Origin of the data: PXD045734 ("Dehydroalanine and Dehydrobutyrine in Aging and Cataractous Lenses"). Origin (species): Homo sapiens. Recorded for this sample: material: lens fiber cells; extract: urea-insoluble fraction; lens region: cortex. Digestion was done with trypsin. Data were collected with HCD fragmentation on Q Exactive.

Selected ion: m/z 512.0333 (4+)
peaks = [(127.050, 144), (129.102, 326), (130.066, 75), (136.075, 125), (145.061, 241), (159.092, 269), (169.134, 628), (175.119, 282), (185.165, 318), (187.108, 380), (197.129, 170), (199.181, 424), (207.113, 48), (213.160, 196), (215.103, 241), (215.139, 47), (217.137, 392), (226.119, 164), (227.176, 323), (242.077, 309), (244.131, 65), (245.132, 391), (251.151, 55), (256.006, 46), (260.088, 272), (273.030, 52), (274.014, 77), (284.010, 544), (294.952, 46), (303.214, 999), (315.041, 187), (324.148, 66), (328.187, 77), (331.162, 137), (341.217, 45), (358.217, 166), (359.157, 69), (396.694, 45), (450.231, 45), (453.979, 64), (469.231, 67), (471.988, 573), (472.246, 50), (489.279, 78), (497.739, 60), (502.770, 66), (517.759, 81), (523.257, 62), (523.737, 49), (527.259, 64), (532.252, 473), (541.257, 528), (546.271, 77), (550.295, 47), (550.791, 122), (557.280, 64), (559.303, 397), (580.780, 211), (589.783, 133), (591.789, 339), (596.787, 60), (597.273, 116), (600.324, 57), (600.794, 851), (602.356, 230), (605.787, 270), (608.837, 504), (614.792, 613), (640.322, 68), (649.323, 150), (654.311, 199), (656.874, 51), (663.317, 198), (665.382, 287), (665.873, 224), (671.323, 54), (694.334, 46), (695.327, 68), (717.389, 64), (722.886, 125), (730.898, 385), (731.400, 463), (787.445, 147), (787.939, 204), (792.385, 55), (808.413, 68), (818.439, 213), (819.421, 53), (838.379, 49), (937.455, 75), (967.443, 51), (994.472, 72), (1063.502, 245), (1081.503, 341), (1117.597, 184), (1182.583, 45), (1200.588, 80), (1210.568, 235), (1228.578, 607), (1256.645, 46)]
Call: GSDVIIMLVGNKTDLADKR (0.99)
Modifications: none; Formula: C87H153N25O29S; Intensity explained: 29%; Residues whose order the peaks leave open: G1-S2, G10-K12, D14-L15, A16-D17
Assigned peaks:
175.119 → y1
303.214 → y2
489.279 → y4
717.389 → y6
818.439 → y7
1117.597 → y10
559.303 → y10²⁺
608.837 → y11²⁺
665.382 → y12²⁺
730.898 → y13²⁺
787.445 → y14²⁺
145.061 → b2
260.088 → b3
359.157 → b4
472.246 → b5
550.295 → y10-H2O²⁺
550.791 → y10-NH3²⁺
600.324 → y11-NH3²⁺
127.050 → b2-H2O
242.077 → b3-H2O
331.162 → a4
328.187 → int DVI
358.217 → int IIM
731.400 → y13²⁺ 13C